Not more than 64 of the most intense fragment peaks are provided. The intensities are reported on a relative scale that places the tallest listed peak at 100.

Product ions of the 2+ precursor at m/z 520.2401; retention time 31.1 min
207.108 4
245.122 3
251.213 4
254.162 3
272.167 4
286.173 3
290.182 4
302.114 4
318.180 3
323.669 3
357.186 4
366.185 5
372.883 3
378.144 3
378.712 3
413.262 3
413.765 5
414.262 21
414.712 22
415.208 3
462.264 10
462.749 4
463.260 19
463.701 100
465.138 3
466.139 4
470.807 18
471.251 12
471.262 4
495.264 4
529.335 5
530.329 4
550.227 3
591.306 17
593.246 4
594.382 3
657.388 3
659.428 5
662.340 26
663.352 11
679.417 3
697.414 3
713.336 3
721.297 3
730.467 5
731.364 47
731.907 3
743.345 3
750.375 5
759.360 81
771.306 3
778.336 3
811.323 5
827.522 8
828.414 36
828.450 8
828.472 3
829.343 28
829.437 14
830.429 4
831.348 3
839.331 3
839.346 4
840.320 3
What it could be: {"LPS[Phospho]AESLSR": "99%"}
Modified residues: phosphorylation on S3
Molecular formula: C40H71N12O18P
Calculated monoisotopic mass: 1038.4747 Da
Mass error: -8.7 ppm
Explained intensity: 50%
From protein: Embryonal Fyn-associated substrate (EFS, O43281)
Residues: 296-304
Precursor neutral mass: 1038.466 Da
Residues the ladder does not order: S6-L7, S8-R9
Peak identities:
245.122,y2-NH3
366.185,y7-H3PO4^2
378.144,b3
414.712,y8-H3PO4^2
462.264,y4
463.701,y8^2
465.138,int PS[Phospho]AE
471.251,prec-H3PO4^2
591.306,y5
662.340,y6
731.364,y7-H3PO4
778.336,b7
811.323,y7-H2O
828.414,y8-H3PO4
829.343,y7

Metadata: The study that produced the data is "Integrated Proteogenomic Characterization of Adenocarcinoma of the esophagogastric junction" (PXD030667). Sampled organism(s): Homo sapiens. Protease: trypsin. Measurements were performed with autoflex as the instrument.